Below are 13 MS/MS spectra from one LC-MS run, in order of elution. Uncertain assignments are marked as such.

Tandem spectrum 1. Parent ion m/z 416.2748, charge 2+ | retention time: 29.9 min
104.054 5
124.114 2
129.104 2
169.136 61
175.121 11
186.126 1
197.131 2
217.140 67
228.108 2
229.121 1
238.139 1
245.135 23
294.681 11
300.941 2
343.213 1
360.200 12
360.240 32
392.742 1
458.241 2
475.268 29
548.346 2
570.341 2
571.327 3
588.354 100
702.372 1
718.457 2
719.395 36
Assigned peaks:
548.346,y(5)
718.457,y(7) +GI
343.213,b(7)++
Top hit: LGISVSKK (confidence 0.55)

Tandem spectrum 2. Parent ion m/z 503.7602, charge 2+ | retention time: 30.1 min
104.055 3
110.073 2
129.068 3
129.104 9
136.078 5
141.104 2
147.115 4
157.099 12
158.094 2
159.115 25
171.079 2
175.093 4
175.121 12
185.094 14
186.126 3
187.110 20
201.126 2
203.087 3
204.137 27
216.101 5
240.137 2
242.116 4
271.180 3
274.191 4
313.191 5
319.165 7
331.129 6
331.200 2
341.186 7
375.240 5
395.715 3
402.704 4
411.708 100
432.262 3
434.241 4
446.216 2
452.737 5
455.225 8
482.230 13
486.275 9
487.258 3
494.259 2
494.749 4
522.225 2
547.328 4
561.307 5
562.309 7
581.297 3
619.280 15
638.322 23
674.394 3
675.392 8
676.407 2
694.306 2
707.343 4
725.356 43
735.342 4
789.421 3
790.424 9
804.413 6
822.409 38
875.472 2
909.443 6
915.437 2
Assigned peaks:
175.121,y(1) +R
434.241,y(4) +TSA
547.328,y(5) +I
675.392,y(6) +Q
875.472,y(8) +AE
203.087,b(2) +MA
158.094,y(1)-NH3
175.093,a(2)
494.749,p-H2O++
104.055,immonium M
Top hit: MAEQITSAR (confidence 0.80)

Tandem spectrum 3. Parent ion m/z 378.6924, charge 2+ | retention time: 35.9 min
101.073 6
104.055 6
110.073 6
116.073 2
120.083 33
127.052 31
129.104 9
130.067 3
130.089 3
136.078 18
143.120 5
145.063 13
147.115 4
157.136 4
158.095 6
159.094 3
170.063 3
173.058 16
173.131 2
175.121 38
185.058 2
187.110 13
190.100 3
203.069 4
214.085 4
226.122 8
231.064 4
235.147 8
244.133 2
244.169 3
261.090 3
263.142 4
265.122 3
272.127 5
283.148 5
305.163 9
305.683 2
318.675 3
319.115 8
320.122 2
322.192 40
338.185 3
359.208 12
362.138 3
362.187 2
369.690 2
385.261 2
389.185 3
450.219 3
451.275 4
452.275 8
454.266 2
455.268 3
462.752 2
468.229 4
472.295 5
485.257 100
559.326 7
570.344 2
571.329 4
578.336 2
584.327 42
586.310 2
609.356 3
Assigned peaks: -
Top hit: no reliable match

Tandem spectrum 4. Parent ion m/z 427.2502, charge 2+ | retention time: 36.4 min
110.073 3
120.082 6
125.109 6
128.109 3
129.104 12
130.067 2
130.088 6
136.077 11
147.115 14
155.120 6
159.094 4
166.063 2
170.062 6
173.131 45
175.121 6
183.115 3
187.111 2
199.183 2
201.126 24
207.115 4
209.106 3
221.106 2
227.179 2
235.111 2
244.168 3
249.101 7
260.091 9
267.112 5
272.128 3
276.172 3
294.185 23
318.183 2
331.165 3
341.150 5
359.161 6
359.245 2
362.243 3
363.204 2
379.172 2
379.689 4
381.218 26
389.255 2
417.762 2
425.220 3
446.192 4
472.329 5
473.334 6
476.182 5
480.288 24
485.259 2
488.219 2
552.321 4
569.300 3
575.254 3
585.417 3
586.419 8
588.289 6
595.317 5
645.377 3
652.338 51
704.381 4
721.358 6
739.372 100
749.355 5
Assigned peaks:
175.121,y(1) +R
389.255,y(3) +TL
552.321,y(4) +Y
201.126,b(2) +IS
318.183,y(5)-H2O++
183.115,b(2)-H2O
173.131,a(2)
136.077,immonium Y
Top hit: ISTYTLR (confidence 0.25)

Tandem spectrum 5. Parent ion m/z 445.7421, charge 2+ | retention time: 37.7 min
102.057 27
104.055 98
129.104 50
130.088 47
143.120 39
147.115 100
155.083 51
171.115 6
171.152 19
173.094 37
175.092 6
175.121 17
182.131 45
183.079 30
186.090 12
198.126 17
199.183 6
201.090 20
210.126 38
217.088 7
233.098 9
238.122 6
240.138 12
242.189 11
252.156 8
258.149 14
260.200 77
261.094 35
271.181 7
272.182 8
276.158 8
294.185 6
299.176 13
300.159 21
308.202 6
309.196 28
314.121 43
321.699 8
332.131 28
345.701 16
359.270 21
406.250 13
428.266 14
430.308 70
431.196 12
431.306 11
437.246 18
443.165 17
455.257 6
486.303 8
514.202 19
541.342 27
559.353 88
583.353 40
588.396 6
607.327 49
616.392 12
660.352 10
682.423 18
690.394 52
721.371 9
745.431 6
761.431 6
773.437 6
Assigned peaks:
147.115,y(1) +K
260.200,y(2) +I
359.270,y(3) +V
430.308,y(4) +A
559.353,y(5) +E
690.394,y(6) +M
345.701,y(6)++
761.431,y(7) +A
201.090,b(2) +EA
332.131,b(3) +M
129.104,y(1)-H2O
130.088,y(1)-NH3
242.189,y(2)-H2O
541.342,y(5)-H2O
183.079,b(2)-H2O
314.121,b(3)-H2O
443.165,b(4)-H2O
514.202,b(5)-H2O
102.057,a(1)
173.094,a(2)
143.120,internal-AV-CO
171.115,internal-AV
233.098,internal-ME-CO
261.094,internal-ME
300.159,internal-EAV
104.055,immonium M
Top hit: EAMEAVIK (confidence 0.99)
Calculated monoisotopic mass: 889.4579 Da
Intensity explained: 63%
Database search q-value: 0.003

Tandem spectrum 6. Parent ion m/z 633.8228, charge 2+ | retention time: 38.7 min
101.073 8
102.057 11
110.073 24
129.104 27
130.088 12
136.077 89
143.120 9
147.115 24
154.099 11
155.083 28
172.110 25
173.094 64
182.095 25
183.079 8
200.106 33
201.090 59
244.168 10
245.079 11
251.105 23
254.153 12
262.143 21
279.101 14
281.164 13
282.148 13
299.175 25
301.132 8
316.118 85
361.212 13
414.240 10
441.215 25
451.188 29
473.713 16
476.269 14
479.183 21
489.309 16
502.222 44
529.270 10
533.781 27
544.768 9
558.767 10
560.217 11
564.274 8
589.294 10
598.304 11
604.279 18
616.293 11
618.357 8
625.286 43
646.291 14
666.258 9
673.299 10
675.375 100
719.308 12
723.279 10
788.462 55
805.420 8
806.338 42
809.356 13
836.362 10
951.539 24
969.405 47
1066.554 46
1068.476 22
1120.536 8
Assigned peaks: -
Top hit: no peptide assigned

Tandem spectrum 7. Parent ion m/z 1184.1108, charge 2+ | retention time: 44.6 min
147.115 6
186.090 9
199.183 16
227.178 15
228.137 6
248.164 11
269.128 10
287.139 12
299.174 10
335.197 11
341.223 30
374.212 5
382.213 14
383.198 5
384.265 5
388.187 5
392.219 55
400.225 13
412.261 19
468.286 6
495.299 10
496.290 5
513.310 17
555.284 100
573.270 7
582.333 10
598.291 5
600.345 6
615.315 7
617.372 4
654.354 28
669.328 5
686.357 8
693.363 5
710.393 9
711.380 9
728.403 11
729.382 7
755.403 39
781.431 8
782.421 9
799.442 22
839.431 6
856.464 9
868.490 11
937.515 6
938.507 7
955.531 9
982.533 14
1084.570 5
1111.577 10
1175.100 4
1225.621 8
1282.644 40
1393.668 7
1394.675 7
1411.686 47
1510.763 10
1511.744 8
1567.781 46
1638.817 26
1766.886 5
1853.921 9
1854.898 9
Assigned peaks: -
Top hit: none found

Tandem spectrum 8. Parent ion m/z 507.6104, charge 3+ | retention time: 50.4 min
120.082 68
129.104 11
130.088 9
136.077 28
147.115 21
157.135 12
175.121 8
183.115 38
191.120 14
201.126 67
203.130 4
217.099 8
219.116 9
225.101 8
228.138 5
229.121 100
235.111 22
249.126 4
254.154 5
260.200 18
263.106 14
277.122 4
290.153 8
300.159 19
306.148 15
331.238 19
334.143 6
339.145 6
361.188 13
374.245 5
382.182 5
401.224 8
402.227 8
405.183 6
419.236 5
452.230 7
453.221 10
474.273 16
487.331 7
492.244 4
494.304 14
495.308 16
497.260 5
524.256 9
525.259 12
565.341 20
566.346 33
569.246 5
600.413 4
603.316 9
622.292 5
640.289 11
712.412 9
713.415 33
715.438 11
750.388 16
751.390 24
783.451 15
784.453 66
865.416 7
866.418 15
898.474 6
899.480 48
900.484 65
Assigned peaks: -
Top hit: unidentified

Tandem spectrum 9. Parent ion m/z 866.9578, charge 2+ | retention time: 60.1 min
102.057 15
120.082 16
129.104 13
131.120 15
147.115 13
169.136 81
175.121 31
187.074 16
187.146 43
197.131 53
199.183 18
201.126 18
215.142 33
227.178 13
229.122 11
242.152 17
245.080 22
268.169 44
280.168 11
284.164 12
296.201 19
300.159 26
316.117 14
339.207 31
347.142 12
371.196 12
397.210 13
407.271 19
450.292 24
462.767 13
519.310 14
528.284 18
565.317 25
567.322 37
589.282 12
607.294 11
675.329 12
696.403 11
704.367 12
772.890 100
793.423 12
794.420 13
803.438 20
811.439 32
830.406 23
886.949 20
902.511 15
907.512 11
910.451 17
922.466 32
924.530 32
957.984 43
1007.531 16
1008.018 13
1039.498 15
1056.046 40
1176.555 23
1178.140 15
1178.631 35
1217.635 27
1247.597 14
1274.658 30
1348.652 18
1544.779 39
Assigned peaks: -
Top hit: no confident match

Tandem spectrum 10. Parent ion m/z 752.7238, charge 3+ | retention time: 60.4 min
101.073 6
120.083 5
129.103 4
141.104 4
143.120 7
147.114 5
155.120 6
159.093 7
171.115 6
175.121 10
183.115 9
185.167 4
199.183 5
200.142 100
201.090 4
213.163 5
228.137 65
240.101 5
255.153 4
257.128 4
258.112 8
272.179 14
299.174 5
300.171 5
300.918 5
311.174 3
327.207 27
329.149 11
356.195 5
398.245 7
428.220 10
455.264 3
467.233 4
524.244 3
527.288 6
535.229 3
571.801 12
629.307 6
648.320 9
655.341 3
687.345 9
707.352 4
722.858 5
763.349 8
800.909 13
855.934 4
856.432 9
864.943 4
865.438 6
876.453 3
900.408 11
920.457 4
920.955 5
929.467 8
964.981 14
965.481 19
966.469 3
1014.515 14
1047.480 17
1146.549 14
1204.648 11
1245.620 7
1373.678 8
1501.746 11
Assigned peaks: -
Top hit: no reliable match

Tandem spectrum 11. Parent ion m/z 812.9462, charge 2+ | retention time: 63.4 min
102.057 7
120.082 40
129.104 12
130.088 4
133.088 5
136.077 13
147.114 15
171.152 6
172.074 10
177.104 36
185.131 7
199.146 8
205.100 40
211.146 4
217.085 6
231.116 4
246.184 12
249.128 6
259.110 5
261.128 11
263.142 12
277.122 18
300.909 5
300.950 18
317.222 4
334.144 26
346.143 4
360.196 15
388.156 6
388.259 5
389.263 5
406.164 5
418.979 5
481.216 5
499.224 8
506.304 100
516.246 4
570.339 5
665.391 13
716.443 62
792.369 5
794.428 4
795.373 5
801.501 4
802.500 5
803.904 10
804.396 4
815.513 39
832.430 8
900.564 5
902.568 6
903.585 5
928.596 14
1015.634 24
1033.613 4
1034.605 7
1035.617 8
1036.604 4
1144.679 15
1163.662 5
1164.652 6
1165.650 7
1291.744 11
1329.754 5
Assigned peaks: -
Top hit: no peptide assigned

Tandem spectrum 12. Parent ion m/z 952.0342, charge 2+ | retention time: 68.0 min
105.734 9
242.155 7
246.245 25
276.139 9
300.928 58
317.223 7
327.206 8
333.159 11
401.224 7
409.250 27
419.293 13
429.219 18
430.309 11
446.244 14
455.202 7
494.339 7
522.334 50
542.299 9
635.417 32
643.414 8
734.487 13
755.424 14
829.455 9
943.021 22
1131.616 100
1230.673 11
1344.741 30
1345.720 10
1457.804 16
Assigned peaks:
643.414,y(5)
1131.616,y(9)
1230.673,y(10) +V
1344.741,y(11) +N
1457.804,y(12) +I
276.139,b(2) +QF
333.159,b(3) +G
446.244,b(4) +L
429.219,b(4)-NH3
542.299,b(5)-NH3
755.424,b(7)-NH3
943.021,p-H2O++
327.206,internal-INV
Top hit: QFGLINVPEFDIELIR (confidence 0.90)
Calculated monoisotopic mass: 1902.0251 Da
Intensity explained: 48%
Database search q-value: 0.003

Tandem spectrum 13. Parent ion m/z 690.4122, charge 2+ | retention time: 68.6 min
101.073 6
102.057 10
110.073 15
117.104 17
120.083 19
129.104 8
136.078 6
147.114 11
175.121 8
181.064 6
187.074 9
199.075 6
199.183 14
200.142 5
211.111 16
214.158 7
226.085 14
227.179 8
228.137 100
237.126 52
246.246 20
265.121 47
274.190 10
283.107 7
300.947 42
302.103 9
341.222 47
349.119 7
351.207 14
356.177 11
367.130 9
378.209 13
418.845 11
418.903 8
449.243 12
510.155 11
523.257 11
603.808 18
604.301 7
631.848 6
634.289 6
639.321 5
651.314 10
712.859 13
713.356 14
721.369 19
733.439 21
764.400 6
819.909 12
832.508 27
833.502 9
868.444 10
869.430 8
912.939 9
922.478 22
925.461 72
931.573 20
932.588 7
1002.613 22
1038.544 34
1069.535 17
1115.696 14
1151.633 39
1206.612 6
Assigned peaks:
147.114,y(1) +K
733.439,y(7)
832.508,y(8) +V
931.573,y(9) +V
1002.613,y(10) +A
1115.696,y(11) +L
265.121,b(2) +TY
378.209,b(3) +L
449.243,b(4) +A
129.104,y(1)-H2O
237.126,a(2)
136.078,immonium Y
Top hit: TYLAVVMAIASLK (confidence 0.75); alternatively TYLAVVMAISALK (confidence 0.15)
Probable co-eluting peptide: ENGEDVFAHFSAIQGDGFK, 3+, precursor 689.99. Ions: y(3) 351.207, y(5) 523.257, y(6) 651.314, y(7) 764.400, y(9) 922.478, y(11) 1206.612

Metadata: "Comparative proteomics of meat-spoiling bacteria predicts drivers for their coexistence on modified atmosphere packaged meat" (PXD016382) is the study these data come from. Conditions of this sample: material: bacterial cells; medium: meat simulation medium; time: exponential growth phase. Proteolysis was carried out with trypsin. MS2 spectra: HCD, acquired on Q Exactive HF-X.